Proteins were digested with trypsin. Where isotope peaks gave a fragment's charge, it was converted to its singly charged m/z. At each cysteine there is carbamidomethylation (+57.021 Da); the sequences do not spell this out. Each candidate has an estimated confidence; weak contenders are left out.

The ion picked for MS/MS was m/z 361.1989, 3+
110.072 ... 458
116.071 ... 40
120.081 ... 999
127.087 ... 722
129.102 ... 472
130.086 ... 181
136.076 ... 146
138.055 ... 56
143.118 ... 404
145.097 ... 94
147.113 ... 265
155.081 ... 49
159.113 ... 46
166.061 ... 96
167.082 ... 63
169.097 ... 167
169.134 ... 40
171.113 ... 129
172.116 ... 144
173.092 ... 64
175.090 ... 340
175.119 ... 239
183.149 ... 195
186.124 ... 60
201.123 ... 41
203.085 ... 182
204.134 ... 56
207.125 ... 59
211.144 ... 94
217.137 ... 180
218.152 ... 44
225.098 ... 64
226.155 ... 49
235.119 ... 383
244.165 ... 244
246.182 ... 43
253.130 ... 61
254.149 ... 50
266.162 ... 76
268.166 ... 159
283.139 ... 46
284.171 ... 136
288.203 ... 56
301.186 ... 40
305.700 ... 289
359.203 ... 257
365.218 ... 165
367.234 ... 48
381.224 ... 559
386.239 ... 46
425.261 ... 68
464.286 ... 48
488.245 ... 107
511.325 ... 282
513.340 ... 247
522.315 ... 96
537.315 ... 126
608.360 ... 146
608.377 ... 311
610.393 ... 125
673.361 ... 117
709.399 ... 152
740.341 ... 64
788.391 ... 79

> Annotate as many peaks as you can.
147.113 y1; 284.171 y2; 381.224 y3; 537.315 y5; 709.399 y7; 203.085 b2; 129.102 y1-H2O; 130.086 y1-NH3; 266.162 y2-H2O; 175.090 a2; 254.149 GVP internal; 110.072 H immonium

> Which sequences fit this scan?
{"AMAVTAGVPHK": 0.99}

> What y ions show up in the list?
y1, y2, y3, y5 and y7.

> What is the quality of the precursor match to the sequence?
That is an error of -0.1 ppm, since the calculated m/z is 361.1989.